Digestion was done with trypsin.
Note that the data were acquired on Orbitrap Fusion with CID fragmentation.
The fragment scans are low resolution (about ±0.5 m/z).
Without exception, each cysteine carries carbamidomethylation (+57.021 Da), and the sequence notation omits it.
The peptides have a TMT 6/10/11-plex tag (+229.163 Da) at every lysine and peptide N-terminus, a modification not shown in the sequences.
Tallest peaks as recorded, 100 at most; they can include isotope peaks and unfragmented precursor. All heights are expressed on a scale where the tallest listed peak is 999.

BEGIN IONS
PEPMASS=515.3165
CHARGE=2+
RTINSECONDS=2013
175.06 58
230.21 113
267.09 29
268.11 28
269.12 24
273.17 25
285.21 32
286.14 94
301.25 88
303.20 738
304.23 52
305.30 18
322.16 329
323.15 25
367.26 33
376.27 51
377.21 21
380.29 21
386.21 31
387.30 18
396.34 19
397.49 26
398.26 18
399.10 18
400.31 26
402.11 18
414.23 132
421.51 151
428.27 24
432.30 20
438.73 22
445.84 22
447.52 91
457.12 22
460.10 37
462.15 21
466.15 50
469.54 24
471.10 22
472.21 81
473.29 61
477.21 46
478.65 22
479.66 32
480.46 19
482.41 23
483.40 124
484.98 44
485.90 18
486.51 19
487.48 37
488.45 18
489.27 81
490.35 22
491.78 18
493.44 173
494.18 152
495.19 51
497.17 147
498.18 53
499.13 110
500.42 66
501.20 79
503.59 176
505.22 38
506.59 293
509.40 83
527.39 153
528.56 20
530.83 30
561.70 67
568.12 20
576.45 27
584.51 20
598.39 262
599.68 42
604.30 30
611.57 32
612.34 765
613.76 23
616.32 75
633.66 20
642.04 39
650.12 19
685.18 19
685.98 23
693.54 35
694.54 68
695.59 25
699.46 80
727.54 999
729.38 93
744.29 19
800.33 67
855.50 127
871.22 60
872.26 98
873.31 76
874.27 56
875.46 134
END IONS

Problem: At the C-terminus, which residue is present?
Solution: Arginine, R.

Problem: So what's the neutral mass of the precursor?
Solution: 1028.618 Da. Working: subtract the proton mass 1.00728 from the m/z, then multiply by 2.

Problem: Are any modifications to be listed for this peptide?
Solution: No modifications to list.

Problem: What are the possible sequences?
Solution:
1. ALLAEQR (prob. 99%)

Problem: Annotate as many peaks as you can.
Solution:
mz,ion
727.54,b5
303.20,y2
506.59,precursor-H2O^2
598.39,b4
527.39,b3
414.23,b2 or y3-H2O
855.50,b6
286.14,y2-NH3
729.38,y6
301.25,b1
509.40,b3-H2O
699.46,a5
616.32,y5
175.06,y1
285.21,y2-H2O
386.21,a2
273.17,a1
528.56,b3 iso1